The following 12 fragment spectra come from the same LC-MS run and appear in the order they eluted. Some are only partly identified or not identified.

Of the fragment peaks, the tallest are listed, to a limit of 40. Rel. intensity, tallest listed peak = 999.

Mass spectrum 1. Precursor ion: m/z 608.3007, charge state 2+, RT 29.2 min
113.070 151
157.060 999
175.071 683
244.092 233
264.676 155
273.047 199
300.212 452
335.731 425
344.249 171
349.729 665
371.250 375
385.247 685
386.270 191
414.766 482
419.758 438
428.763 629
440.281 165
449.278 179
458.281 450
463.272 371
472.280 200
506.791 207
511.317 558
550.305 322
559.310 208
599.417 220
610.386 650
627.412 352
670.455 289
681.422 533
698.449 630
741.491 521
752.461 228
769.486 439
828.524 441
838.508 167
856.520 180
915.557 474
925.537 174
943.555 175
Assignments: 273.05 = y2, 386.27 = b1, 627.41 = b4, 698.45 = b5, 349.73 = b5^2, 769.49 = b6, 385.25 = b6^2, 856.52 = b7, 428.76 = b7^2, 943.56 = b8, 472.28 = b8^2, 175.07 = y2-H3PO4, 440.28 = b2-NH3, 511.32 = b3-NH3, 610.39 = b4-NH3, 681.42 = b5-NH3, 752.46 = b6-NH3, 838.51 = b7-H2O, 419.76 = b7-H2O^2, 925.54 = b8-H2O, 463.27 = b8-H2O^2, 506.79 = b9-H3PO4^2, 599.42 = a4, 670.46 = a5, 741.49 = a6, 828.52 = a7, 915.56 = a8, 559.31 = precursor-H3PO4^2
Candidates:
1. (+229.16)-RAAVAASSS(+79.97)S [0.99]

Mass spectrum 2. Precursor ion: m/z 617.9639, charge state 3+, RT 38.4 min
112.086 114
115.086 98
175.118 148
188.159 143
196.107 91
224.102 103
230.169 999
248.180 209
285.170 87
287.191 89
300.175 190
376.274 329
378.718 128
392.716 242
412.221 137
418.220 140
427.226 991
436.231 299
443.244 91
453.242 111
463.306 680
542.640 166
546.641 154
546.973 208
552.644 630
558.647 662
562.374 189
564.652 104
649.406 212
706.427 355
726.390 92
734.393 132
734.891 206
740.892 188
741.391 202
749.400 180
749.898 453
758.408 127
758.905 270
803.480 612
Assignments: 376.27 = y1, 463.31 = y2, 562.37 = y3, 649.41 = y4, 706.43 = y5, 803.48 = y6, 287.19 = b1, 443.24 = b3-H3PO4, 300.18 = b4-H3PO4^2, 392.72 = b6-H3PO4^2, 112.09 = imm R-NH3, 230.17 = cleaved tag
Candidates:
1. (+229.16)-GSS(+79.97)RQGS(+79.97)PGSVSK(+229.16) [0.60]
2. (+229.16)-GS(+79.97)SRQGS(+79.97)PGSVSK(+229.16) [0.40]
The doubt is over which residue is modified.

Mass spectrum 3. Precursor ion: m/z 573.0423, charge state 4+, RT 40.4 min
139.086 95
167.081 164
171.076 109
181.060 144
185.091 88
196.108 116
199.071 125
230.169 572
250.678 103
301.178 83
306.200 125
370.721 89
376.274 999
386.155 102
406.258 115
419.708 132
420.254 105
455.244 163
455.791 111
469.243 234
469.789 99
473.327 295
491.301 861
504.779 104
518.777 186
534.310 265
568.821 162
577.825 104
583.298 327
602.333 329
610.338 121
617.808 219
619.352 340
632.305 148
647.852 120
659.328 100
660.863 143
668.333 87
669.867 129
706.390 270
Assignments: 376.27 = y1, 491.30 = y2, 706.39 = y4, 419.71 = b4^2, 469.24 = b5^2, 518.78 = b6^2, 583.30 = b7^2, 602.33 = y3-NH3, 301.18 = y3-H2O^2, 306.20 = b3-H3PO4^2, 370.72 = b4-H3PO4^2, 420.25 = b5-H3PO4^2, 469.79 = b6-H3PO4^2, 534.31 = b7-H3PO4^2, 577.83 = b8-H3PO4^2, 617.81 = b8-H2O^2, 668.33 = b9-H2O^2, 230.17 = cleaved tag
Candidates:
1. (+229.16)-RRS(+79.97)EVVESTTESQDK(+229.16) [0.99]

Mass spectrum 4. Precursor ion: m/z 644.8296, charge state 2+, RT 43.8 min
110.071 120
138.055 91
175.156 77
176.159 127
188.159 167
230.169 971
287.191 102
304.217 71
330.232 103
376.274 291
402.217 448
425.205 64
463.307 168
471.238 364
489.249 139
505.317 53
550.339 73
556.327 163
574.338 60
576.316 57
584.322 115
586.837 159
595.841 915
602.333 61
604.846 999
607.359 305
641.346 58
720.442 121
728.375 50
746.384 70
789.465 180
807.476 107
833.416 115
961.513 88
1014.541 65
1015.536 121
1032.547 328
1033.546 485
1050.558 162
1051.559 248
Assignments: 376.27 = y1, 463.31 = y2, 550.34 = y3, 607.36 = y4, 720.44 = y5, 287.19 = b1, 402.22 = b2, 789.47 = y6-H3PO4, 471.24 = b3-H3PO4, 584.32 = b4-H3PO4, 641.35 = b5-H3PO4, 728.38 = b6-H3PO4, 595.84 = precursor-H3PO4^2, 230.17 = cleaved tag
Candidates:
1. (+229.16)-GDS(+79.97)IGSSK(+229.16) [0.99]

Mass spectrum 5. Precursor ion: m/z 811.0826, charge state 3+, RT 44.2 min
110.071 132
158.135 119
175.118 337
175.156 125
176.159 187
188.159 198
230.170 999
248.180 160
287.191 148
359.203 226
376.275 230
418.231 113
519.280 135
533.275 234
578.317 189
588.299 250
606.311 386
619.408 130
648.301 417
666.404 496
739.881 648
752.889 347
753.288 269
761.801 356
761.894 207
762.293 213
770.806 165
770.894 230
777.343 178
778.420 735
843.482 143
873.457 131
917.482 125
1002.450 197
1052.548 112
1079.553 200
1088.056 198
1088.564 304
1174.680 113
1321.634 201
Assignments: 376.28 = y1, 619.41 = y3, 666.40 = y7^2, 778.42 = y9^2, 533.28 = b3, 648.30 = b4, 777.34 = b5, 843.48 = y11-H3PO4^2, 1002.45 = b8-H3PO4, 230.17 = cleaved tag
Candidates:
1. (+229.16)-TSDDEVGS(+79.97)PK(+229.16)EESRK(+229.16) [0.99]

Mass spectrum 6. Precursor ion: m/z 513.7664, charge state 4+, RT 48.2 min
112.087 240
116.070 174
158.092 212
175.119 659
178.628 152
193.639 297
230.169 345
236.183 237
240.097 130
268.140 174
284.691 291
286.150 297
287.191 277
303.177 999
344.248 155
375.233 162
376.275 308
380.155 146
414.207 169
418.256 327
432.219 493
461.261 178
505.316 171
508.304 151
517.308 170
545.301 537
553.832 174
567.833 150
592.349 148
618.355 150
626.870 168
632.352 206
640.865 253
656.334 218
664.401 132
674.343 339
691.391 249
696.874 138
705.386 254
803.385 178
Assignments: 175.12 = y1, 303.18 = y2, 432.22 = y3, 545.30 = y4, 674.34 = y5, 803.39 = y6, 193.64 = b1^2, 158.09 = y1-NH3, 286.15 = y2-NH3, 414.21 = y3-H2O, 656.33 = y5-H2O, 284.69 = b3-H3PO4^2, 640.87 = b9-H3PO4^2, 705.39 = b10-H3PO4^2, 112.09 = imm R-NH3, 230.17 = cleaved tag
Candidates:
1. (+229.16)-RLS(+79.97)QRPTTEELEQR [0.75]
2. (+229.16)-RLSQRPTT(+79.97)EELEQR [0.10]
3. (+229.16)-RLSQRPT(+79.97)TEELEQR [0.10]
The doubt is over which residue is modified.

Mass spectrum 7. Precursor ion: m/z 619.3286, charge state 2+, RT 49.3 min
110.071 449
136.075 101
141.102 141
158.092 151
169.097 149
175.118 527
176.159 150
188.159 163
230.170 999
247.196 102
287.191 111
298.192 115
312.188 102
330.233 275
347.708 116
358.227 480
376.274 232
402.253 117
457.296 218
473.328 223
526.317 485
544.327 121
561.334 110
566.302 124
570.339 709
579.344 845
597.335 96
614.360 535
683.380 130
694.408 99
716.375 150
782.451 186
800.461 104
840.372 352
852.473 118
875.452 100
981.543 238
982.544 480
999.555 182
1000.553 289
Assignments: 175.12 = y1, 614.36 = y6, 358.23 = b1, 457.30 = b2, 158.09 = y1-NH3, 597.34 = y6-NH3, 683.38 = y7-H3PO4, 782.45 = y8-H3PO4, 526.32 = b3-H3PO4, 694.41 = b5-H3PO4, 852.47 = b7-H3PO4, 330.23 = a1, 570.34 = precursor-H3PO4^2, 230.17 = cleaved tag
Candidates:
1. (+229.16)-QVS(+79.97)PAASLR [0.99]

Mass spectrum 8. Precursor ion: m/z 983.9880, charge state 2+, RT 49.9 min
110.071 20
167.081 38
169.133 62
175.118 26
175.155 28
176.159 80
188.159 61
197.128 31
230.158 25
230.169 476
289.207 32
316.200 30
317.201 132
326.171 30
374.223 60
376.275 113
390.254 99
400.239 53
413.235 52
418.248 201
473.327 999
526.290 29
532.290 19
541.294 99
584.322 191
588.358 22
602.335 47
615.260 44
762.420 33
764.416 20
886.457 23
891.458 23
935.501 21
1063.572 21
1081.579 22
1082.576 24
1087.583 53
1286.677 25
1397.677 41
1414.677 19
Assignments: 376.28 = y1, 473.33 = y2, 588.36 = y3, 762.42 = y5, 891.46 = y6, 1087.58 = y8, 317.20 = b1, 418.25 = b2, 602.34 = b4, 400.24 = b2-H2O, 584.32 = b4-H2O, 289.21 = a1, 390.25 = a2, 169.13 = internal PV-CO, 197.13 = internal PV, 326.17 = internal PVE, 615.26 = internal PVESSD, 230.17 = cleaved tag
Candidates:
1. (+229.16)-STPSPT(+79.97)PVESSDPK(+229.16) [0.90]
2. (+229.16)-STPS(+79.97)PTPVESSDPK(+229.16) [0.05]
The doubt is over which residue is modified.

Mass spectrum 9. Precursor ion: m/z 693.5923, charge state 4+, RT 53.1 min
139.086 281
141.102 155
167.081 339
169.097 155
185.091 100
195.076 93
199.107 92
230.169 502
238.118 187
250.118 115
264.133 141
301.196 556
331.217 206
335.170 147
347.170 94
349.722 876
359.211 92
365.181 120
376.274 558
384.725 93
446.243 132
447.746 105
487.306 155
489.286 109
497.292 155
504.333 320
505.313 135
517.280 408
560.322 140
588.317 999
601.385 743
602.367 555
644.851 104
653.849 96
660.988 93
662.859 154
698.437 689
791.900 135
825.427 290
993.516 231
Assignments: 376.27 = y1, 504.33 = y2, 601.39 = y3, 301.20 = y3^2, 698.44 = y4, 349.72 = y4^2, 359.21 = b1, 446.24 = b2, 517.28 = b3, 588.32 = b4, 487.31 = y2-NH3, 825.43 = b7-H3PO4, 993.52 = b9-H3PO4, 331.22 = a1, 489.29 = a3, 560.32 = a4, 141.10 = internal AP-CO, 167.08 = internal PS-H2O, 169.10 = internal AP, 185.09 = internal PS, 199.11 = internal PT, 230.17 = cleaved tag
Candidates:
1. (+229.16)-ESAAPAS(+79.97)PAPS(+79.97)PAPSPTPAPPQK(+229.16) [0.40]
2. (+229.16)-ESAAPAS(+79.97)PAPSPAPS(+79.97)PTPAPPQK(+229.16) [0.30]
3. (+229.16)-ESAAPAS(+79.97)PAPSPAPSPT(+79.97)PAPPQK(+229.16) [0.15]
The doubt is over which residue is modified.

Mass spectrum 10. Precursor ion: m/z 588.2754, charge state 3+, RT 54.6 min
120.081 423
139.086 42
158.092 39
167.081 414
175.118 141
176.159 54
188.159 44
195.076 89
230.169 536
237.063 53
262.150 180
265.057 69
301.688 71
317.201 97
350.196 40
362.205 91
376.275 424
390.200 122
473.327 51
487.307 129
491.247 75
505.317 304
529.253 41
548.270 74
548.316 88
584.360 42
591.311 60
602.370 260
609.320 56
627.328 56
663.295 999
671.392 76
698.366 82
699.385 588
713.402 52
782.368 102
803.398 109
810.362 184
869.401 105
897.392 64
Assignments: 376.28 = y1, 505.32 = y2, 602.37 = y3, 301.69 = y3^2, 390.20 = b1, 491.25 = b2, 548.27 = b3, 663.30 = b4, 810.36 = b5, 897.39 = b6, 487.31 = y2-H2O, 584.36 = y3-H2O, 671.39 = y4-H3PO4, 362.21 = a1, 782.37 = a5, 869.40 = a6, 237.06 = internal PS(+79.97)-CO, 265.06 = internal PS(+79.97), 120.08 = imm F, 230.17 = cleaved tag
Candidates:
1. (+229.16)-C(+57.02)TGDFSPS(+79.97)PEK(+229.16) [0.98]

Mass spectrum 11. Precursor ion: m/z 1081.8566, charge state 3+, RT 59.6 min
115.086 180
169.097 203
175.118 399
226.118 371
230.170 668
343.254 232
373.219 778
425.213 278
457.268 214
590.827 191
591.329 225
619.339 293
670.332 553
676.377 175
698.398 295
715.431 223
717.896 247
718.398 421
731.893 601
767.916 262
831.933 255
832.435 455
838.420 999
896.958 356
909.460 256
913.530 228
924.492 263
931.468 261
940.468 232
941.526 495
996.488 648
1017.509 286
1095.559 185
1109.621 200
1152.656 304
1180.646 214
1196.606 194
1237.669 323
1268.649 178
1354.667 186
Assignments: 175.12 = y1, 373.22 = y3, 343.25 = b1, 715.43 = b4, 941.53 = b6, 1109.62 = b8, 1180.65 = b9, 590.83 = b9^2, 1237.67 = b10, 619.34 = b10^2, 731.89 = b12^2, 831.93 = b14^2, 670.33 = y6-H3PO4, 838.42 = y8-H3PO4, 909.46 = y9-H3PO4, 996.49 = y10-H3PO4, 1095.56 = y11-H3PO4, 1196.61 = y12-H3PO4, 1354.67 = y14-H3PO4, 698.40 = b4-NH3, 924.49 = b6-NH3, 1017.51 = b18-NH3^2, 913.53 = a6, 1152.66 = a9, 169.10 = internal PA, 226.12 = internal PQ, 230.17 = cleaved tag, 591.33 = b9^2 M+1, 832.44 = b14^2 M+1
Candidates:
1. (+229.16)-ISREPEPAAGPQAEESATVSAPAPMS(+79.97)PTR [0.99]

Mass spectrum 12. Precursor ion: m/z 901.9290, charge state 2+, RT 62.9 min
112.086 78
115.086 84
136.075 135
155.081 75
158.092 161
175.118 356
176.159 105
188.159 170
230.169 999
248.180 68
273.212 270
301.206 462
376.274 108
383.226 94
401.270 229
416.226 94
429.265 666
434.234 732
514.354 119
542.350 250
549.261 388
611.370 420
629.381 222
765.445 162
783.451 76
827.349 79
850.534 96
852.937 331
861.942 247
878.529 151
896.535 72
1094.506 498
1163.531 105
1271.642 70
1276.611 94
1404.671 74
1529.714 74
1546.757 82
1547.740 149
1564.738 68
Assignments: 175.12 = y1, 434.23 = y4, 549.26 = y5, 827.35 = y7, 1094.51 = y10, 301.21 = b1, 429.27 = b2, 542.35 = b3, 158.09 = y1-NH3, 416.23 = y4-H2O, 1163.53 = y11-H3PO4, 1276.61 = y12-H3PO4, 1404.67 = y13-H3PO4, 611.37 = b4-H3PO4, 765.45 = b6-H3PO4, 878.53 = b7-H3PO4, 1271.64 = b10-H3PO4, 273.21 = a1, 401.27 = a2, 514.35 = a3, 852.94 = precursor-H3PO4^2, 155.08 = internal PG, 112.09 = imm R-NH3, 136.08 = imm Y, 230.17 = cleaved tag
Candidates:
1. (+229.16)-AQLS(+79.97)PGIYDDTSAR [0.99]

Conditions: The biological material was derived from Homo sapiens. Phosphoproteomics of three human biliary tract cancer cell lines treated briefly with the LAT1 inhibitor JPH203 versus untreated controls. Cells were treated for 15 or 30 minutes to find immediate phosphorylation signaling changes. Sample conditions: material: biliary tract cancer cells; strain: KKU-055; time: 30 min; extract: Fe(III)-IMAC phosphopeptide enrichment. The protease here was trypsin. The instrument in this experiment was Q Exactive.